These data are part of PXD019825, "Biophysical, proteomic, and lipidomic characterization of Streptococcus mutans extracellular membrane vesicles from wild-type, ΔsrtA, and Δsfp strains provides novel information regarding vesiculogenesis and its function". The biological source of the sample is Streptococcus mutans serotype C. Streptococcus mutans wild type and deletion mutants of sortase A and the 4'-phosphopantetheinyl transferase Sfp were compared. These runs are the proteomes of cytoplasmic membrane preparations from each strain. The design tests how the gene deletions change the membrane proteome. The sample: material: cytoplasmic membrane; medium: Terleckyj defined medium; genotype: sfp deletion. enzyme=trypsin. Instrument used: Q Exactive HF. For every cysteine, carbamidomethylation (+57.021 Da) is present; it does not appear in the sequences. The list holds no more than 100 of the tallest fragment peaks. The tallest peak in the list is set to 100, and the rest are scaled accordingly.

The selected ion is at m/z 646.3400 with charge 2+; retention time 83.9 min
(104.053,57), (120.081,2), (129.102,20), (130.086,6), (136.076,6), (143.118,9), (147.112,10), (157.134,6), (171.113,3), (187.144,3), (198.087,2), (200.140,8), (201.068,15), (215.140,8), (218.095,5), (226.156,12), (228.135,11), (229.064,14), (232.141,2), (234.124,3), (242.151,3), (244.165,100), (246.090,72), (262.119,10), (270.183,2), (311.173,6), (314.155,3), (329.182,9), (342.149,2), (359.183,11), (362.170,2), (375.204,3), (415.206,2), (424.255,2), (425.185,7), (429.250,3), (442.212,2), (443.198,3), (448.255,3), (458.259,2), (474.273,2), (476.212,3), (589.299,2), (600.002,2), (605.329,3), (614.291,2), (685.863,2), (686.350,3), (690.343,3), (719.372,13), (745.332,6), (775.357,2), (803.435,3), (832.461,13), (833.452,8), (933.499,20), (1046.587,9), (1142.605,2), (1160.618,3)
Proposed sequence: MNLTLNFVDPK
Estimated confidence: confident, 99%
Molecular formula: C58H94N14O17S; Calculated monoisotopic mass: 1290.6642 Da; Precursor mass error: +1.0 ppm; Intensity explained: 75%; Cleavages seen: 7 of 10; Species: Streptococcus mutans; Residues whose order the peaks leave open: M1-N2, L3-T4, V8-D9
Ions assigned: 104.053 immonium M, 120.081 immonium F, 129.102 y(1)-18, 130.086 y(1)-17, 147.112 y(1), 187.144 internal-LT-28, 200.140 internal-NL-28, 215.140 internal-LT, 218.095 a(2), 226.156 y(2)-18, 228.135 internal-NL, 229.064 b(2)-17, 234.124 internal-NF-28, 244.165 y(2), 246.090 b(2), 262.119 internal-NF, 311.173 internal-NLT-18, 329.182 internal-NLT, 342.149 b(3)-17, 362.170 internal-FVD, 375.204 internal-LNF, 442.212 b(4)-18, 443.198 b(4)-17, 458.259 y(4), 474.273 internal-LNFV, 476.212 internal-NFVD, 605.329 y(5), 719.372 y(6), 832.461 y(7), 1046.587 y(9)